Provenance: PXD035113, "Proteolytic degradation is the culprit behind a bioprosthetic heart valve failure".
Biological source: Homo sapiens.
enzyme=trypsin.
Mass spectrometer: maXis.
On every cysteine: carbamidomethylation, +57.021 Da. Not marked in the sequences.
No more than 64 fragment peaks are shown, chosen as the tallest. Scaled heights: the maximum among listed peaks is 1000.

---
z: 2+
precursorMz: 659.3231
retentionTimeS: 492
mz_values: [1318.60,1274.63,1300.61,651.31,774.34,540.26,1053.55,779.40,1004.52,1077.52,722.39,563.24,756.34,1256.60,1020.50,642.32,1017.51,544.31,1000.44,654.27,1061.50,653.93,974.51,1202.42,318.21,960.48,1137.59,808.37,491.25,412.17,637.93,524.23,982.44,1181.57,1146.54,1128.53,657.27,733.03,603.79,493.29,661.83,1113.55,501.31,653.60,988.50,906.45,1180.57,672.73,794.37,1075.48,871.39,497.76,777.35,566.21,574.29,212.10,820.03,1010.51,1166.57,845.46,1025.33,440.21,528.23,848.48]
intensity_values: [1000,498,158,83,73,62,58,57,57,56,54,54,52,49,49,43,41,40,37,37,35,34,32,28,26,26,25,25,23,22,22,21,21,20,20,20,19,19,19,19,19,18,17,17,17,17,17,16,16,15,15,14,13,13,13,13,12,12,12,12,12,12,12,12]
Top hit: HYEGSTVPEKK(+43.01), speculative, 35%; else HYEGSTVPEK(+43.01)K, speculative, 5%
The fragments leave the site open.
Measured neutral mass: 1316.632 Da
Explained peaks (best match): {"318.21": "y2", "544.31": "y4", "657.27": "b6-H2O", "756.34": "b7-H2O", "774.34": "b7", "871.39": "b8", "982.44": "b9-H2O", "1000.44": "b9", "1017.51": "y9", "1128.53": "b10", "1180.57": "y10", "1181.57": "y10 isotope"}